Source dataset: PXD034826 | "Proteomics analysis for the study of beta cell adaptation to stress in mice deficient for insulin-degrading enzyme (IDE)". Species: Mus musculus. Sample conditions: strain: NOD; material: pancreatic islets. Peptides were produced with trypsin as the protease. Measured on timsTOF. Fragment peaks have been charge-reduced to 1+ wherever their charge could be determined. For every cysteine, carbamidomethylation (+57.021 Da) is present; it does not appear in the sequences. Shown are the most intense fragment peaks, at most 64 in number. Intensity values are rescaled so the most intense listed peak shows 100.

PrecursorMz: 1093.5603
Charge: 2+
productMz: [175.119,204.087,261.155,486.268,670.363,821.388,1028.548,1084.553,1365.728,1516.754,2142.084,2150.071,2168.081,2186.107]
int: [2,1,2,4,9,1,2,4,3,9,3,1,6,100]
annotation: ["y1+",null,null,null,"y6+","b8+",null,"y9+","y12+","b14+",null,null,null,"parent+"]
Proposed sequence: FSTGGTNRPAIWIDTGIHSR
Confidence: uncertain
Measured neutral mass: 2185.106 Da